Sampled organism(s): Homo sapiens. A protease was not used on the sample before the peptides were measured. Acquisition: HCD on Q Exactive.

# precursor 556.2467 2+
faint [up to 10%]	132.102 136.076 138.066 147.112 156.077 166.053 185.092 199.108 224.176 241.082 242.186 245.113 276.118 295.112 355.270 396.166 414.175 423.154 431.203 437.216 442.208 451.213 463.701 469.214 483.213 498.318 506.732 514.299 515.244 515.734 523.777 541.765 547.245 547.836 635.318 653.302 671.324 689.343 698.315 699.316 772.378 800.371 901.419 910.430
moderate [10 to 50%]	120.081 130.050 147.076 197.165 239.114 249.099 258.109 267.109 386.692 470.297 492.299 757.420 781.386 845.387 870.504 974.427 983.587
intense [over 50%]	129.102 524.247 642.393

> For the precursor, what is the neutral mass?
First m/z − 1.00728, then × 2: 1110.479 Da.

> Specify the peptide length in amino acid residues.
Residue count: 8.

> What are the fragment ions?
mz,ion
147.076,y1
276.118,y2
423.154,y3
698.315,y5
845.387,y6
974.427,y7
267.109,b2
414.175,b3
689.343,b5
483.213,b7 2+
130.050,y1-NH3
258.109,y2-H2O
781.386,y6-CH4SO
910.430,y7-CH4SO
249.099,b2-H2O
396.166,b3-H2O
671.324,b5-H2O
772.378,b6-CH4SO
901.419,b7-CH4SO
239.114,a2
524.247,p-CH4SO 2+
547.245,p-H2O 2+
120.081,imm. F

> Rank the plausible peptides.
{"HEFKFM(+15.99)EQ": "secure"}

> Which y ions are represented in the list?
y1, y2, y3, y5, y6 and y7.

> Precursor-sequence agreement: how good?
Using the theoretical m/z of 556.2475, one obtains an error of -1.4 ppm.

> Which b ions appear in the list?
b2, b3, b5 and b7.